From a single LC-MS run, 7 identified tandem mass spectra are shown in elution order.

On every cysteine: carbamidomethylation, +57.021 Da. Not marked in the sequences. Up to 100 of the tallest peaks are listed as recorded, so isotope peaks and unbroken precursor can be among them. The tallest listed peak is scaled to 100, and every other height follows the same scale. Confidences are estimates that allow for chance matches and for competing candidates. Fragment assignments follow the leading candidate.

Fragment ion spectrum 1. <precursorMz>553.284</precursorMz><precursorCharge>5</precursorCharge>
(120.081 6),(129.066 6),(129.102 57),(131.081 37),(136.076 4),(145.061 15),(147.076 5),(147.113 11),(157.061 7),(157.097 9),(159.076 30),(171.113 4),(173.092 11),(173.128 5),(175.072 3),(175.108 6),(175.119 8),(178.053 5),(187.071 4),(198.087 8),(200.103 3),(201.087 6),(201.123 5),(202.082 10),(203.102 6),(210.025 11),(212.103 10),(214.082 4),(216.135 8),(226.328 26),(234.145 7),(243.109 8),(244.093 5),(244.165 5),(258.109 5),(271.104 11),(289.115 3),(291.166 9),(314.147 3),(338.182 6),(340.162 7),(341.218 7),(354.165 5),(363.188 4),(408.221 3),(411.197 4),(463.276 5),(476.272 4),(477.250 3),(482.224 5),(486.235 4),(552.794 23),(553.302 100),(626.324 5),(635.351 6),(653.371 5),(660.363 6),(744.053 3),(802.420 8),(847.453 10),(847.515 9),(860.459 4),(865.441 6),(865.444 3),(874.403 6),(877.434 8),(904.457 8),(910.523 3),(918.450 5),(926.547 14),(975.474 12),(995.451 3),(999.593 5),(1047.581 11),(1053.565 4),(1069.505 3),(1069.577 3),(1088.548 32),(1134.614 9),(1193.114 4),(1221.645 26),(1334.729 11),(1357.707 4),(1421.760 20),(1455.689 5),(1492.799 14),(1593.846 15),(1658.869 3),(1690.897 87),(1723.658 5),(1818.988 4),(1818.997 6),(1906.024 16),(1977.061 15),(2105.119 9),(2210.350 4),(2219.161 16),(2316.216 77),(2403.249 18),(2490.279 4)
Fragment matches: 131.081 a2, 145.061 int(SG), 147.076 int(SS-CO), 157.061 int(SS-H2O), 159.076 b2, 173.092 int(TA), 173.128 int(SL-CO), 175.072 int(SS), 175.119 y1, 198.087 b3-H2O, 200.103 int(QA), 201.123 int(SL), 202.082 int(SGG), 212.103 int(PN), 216.135 int(SK), 243.109 int(NQ), 289.115 int(SGGS), 314.147 int(NQA), 340.162 int(PNQ), 411.197 int(PNQA), 626.324 int(PNQASK), 653.371 y6, 910.523 y8, 1047.581 y9, 1134.614 y10, 1221.645 y11, 1334.729 y12, 1421.760 y13, 1492.799 y14, 1593.846 y15, 1690.897 y16, 1818.997 y17, 1906.024 y18, 1977.061 y19, 2105.119 y20, 2219.161 y21, 2316.216 y22, 2403.249 y23, 2490.279 y24
Sequences that fit:
- ASGGSSPNQASKPTASLSSHTRPPVQGR (confidence 99%)
Molecular formula: C113H188N40O41
Neutral mass: 2761.384 Da
Likely also present: MGDNNVIESK, 2+, precursor 553.76. Ions: 147.113 y1, 234.145 y2, 363.188 y3, 476.272 y4, 918.450 y8, 975.474 y9

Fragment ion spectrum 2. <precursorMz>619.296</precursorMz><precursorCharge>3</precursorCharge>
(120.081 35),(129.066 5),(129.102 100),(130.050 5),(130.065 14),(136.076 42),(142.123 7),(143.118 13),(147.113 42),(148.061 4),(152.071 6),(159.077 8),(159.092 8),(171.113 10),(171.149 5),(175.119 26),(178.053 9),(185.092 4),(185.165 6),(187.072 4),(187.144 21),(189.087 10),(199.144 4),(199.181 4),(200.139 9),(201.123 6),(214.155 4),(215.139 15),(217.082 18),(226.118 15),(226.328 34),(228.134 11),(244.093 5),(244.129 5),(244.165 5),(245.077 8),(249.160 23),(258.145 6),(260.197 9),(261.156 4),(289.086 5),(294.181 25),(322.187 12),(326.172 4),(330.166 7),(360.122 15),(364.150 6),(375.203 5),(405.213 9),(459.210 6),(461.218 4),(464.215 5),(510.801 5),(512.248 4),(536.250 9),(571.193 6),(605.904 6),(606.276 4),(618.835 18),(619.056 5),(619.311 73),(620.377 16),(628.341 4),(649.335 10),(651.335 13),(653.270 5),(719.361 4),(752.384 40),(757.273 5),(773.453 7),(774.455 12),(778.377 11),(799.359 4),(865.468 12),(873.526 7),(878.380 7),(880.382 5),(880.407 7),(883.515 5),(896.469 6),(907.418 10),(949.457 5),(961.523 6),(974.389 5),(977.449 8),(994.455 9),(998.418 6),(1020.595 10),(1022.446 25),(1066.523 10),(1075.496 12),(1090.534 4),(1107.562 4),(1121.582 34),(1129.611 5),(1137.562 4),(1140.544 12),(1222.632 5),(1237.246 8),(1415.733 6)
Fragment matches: 120.081 immonium F, 129.102 y1-H2O, 147.113 y1, 294.181 y2, 326.172 y5(2+), 405.213 y3-H2O, 651.335 y5, 752.384 y6, 799.359 b7-CH4SO, 865.468 y7, 974.389 b8-NH3, 1090.534 y9-H2O
Sequences that fit:
- M[+15.9949]DKNKDDQITLDEFK (confidence 99%)
Molecular formula: C78H126N20O30S
Neutral mass: 1854.866 Da

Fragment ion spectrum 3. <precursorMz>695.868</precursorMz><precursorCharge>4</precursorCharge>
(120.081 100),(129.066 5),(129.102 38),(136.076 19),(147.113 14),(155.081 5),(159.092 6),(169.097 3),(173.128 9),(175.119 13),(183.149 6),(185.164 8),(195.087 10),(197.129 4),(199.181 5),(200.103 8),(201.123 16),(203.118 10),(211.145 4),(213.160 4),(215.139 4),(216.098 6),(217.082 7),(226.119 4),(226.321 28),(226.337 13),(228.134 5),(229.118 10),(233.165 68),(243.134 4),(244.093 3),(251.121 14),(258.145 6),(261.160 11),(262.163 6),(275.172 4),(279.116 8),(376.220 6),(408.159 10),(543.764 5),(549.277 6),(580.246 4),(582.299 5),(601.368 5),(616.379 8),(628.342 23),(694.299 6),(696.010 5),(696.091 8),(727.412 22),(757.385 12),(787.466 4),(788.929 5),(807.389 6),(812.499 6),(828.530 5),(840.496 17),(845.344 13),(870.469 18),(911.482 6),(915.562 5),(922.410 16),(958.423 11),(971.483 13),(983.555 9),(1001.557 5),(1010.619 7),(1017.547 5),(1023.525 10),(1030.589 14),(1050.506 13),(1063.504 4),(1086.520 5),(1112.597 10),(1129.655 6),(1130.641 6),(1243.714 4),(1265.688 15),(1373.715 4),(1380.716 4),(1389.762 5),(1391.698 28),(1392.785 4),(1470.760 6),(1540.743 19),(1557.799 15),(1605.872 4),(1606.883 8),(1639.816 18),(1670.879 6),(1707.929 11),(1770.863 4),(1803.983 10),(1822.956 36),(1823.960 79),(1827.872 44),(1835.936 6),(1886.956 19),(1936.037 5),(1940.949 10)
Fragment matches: 136.076 immonium Y, 175.119 y1, 549.277 y4, 727.412 b6, 812.499 a7, 840.496 b7, 1265.688 y10, 1380.716 y11, 1540.743 y12, 1639.816 y13, 1770.863 y14, 1827.872 y15, 1940.949 y16
Sequences that fit:
- ERVLTQLLGMVCDVRPQVHPNYR (confidence 90%)
Molecular formula: C120H198N38O34S2
Neutral mass: 2779.443 Da
Likely also present: GHYTEGAELVDSVLDVVRK, 3+, precursor 696.36. Ions: 147.113 y1, 195.087 b2, 616.379 y5, 828.530 y7, 845.344 b8, 915.562 y8, 958.423 b9, 1030.589 y9, 1129.655 y10

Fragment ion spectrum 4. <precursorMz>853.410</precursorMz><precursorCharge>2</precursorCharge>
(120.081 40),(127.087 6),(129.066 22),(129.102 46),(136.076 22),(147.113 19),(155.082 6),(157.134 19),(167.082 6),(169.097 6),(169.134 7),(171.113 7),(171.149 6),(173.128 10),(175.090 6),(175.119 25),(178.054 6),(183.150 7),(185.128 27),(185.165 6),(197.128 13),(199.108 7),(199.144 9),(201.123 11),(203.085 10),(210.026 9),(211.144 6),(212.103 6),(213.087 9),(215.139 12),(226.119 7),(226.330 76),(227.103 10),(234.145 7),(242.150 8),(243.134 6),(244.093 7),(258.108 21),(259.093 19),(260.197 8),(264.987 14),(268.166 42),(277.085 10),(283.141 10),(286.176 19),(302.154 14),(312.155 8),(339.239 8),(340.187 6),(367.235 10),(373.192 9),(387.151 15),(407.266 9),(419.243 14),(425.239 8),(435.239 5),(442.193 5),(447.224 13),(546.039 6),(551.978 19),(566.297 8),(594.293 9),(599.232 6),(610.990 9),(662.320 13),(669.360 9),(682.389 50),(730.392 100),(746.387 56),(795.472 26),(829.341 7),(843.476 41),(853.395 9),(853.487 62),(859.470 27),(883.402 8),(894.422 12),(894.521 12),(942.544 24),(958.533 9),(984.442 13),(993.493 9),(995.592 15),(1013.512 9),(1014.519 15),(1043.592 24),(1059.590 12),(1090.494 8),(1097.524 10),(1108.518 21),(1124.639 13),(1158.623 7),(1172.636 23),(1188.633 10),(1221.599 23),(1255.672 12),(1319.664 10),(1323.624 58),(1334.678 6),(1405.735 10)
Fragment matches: 129.066 b2, 175.119 y1, 258.108 b3, 312.155 int(PVD), 387.151 b4, 419.243 y3, 425.239 int(IPVD), 599.232 b6-CH4SO, 730.392 y6, 843.476 y7, 942.544 y8, 1043.592 y9, 1172.636 y10, 1255.672 y11-CH4SO, 1319.664 y11
Sequences that fit:
- GAEEM[+15.9949]ETVIPVDIMR (confidence 95%)
Molecular formula: C71H120N18O26S2
Neutral mass: 1704.805 Da
Likely also present: AMVALIDVFHQYSGR, 2+, precursor 853.94. Ions: 203.085 b2, 302.154 b3, 373.192 b4, 894.422 y7, 993.493 y8, 1108.518 y9, 1221.599 y10, 1334.678 y11

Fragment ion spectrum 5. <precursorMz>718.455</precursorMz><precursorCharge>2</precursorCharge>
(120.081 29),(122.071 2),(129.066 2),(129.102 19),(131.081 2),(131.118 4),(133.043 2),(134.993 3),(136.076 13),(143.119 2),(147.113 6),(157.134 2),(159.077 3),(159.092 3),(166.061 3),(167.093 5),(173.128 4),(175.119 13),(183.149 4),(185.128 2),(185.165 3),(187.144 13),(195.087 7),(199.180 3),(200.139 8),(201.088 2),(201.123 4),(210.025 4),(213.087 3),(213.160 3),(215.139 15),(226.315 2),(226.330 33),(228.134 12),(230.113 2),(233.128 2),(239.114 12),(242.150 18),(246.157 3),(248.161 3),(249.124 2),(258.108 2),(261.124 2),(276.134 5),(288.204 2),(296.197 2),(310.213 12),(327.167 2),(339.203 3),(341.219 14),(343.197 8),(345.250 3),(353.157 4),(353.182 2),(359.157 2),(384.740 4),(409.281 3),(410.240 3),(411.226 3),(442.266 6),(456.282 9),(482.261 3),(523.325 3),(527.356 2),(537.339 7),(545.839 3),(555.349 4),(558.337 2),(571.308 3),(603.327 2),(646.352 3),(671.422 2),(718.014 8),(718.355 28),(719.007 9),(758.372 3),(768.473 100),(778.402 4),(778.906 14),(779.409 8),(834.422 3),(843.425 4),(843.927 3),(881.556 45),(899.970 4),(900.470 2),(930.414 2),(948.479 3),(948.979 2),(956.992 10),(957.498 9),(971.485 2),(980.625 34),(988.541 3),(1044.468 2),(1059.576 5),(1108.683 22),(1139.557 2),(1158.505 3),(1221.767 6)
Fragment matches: 157.134 int(AL-CO), 175.119 y1, 185.128 int(AL), 185.165 int(VI-CO), 187.144 a2, 200.139 int(QV-CO), 213.160 int(VI), 215.139 b2, 228.134 int(QV), 242.150 int(IQ), 246.157 y2, 310.213 b3-H2O, 339.203 int(PIQ), 341.219 int(IQV), 343.197 int(TIQ), 384.740 y7(2+), 410.240 int(PIQA), 442.266 int(TIQV), 456.282 b4, 523.325 int(PIQAL), 527.356 a5, 537.339 b5-H2O, 555.349 b5, 558.337 y5, 671.422 y6, 768.473 y7, 881.556 y8, 980.625 y9, 1108.683 y10, 1221.767 y11
Sequences that fit:
- LTIQVIPIQALAR (confidence 99%)
Molecular formula: C66H118N18O17
Neutral mass: 1434.895 Da
Likely also present: VTEQLIEAINNGDFEAYTK, 3+, precursor 719.02. Ions: 147.113 y1, 201.123 b2, 248.161 y2, 411.226 y3, 482.261 y4, 571.308 b5, 758.372 y6, 930.414 y8, 1044.468 y9, 1158.505 y10

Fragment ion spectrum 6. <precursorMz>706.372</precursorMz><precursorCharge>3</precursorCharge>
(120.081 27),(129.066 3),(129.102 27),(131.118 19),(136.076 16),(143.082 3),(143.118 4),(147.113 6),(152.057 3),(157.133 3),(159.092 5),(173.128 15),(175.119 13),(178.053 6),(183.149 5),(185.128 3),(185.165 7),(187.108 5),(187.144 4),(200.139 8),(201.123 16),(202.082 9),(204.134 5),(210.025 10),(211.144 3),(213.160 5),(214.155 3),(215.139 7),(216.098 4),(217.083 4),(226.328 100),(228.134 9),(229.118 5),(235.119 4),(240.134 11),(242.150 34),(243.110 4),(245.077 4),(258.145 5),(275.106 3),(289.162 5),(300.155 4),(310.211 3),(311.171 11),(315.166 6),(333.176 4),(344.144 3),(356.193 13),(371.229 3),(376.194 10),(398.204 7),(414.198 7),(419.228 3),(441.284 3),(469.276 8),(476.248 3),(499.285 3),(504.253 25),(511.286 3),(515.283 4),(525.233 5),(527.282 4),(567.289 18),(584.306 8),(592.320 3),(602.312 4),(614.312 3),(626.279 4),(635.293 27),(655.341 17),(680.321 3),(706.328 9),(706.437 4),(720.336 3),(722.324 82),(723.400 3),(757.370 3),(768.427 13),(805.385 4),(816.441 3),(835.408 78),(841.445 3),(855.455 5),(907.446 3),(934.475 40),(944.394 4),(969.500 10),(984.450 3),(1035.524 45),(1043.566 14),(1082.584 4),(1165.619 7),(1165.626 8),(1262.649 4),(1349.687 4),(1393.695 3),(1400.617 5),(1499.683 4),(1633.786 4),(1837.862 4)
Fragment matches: 157.133 int(AL-CO), 173.128 int(LS-CO), 175.119 y1, 185.128 int(AL), 185.165 int(VL-CO), 187.144 int(LT-CO), 200.139 int(NL-CO), 201.123 int(LS), 202.082 int(SN), 213.160 int(VL), 214.155 a2, 215.139 int(LT), 216.098 int(QS), 228.134 int(NL), 229.118 int(LD), 242.150 b2, 243.110 int(QN), 289.162 y2, 300.155 int(LDA), 315.166 int(LSN), 356.193 b3, 376.194 y3, 414.198 int(NLDA), 441.284 a4, 469.276 b4, 504.253 y4, 584.306 b5, 635.293 y5, 655.341 b6, 722.324 y6, 768.427 b7, 835.408 y7, 855.455 b8, 934.475 y8, 969.500 b9, 1035.524 y9, 1082.584 b10, 1165.619 b11-H2O, 1262.649 y11, 1349.687 y12
Sequences that fit:
- LQNLDALSNLTVLSMQSNR (confidence 99%)
Molecular formula: C88H153N27O31S
Neutral mass: 2116.094 Da

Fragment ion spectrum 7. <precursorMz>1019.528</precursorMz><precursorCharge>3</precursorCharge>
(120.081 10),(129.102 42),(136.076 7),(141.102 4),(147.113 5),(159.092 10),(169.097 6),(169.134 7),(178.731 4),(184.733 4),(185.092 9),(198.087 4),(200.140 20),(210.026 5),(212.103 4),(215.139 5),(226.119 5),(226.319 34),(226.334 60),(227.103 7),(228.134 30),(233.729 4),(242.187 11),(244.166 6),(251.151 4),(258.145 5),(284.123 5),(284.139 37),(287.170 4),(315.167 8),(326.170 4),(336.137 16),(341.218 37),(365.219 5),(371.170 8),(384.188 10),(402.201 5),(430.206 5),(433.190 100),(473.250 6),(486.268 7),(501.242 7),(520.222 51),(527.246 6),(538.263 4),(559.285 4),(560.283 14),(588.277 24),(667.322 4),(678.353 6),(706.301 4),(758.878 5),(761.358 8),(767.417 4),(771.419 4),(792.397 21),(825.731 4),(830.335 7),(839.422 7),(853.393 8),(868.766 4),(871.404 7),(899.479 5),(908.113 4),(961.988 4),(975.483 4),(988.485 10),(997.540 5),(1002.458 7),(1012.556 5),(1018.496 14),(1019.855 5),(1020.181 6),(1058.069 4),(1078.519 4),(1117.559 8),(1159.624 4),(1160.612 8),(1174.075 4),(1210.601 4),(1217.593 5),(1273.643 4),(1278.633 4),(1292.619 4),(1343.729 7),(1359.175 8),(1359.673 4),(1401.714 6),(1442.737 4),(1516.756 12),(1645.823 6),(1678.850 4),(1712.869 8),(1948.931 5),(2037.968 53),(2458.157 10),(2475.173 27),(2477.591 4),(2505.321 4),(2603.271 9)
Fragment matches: 120.081 immonium F, 129.102 y1-H2O, 147.113 y1, 200.140 a2, 228.134 b2, 258.145 y2-NH3, 341.218 b3, 486.268 y4, 771.419 y6, 899.479 y7, 1012.556 y8, 1159.624 y9, 1401.714 y11, 1645.823 y13, 1948.931 y16, 2458.157 y22-NH3, 2475.173 y22, 2603.271 y23
Sequences that fit:
- NLILKPGGSLDGMDMLQNFLQREPNQK (confidence 99%)
Molecular formula: C132H218N38O41S2
Neutral mass: 3055.562 Da

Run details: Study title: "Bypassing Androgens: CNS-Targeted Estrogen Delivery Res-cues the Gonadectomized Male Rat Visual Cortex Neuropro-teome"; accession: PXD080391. The sample derives from Rattus norvegicus. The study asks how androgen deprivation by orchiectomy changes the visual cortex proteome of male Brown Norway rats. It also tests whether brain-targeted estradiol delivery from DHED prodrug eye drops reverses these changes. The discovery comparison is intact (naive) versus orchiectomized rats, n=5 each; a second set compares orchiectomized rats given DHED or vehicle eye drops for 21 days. Sample details: strain: Brown Norway; material: visual cortex. Proteins were subjected to digestion with trypsin. These spectra were measured on Orbitrap Exploris 480.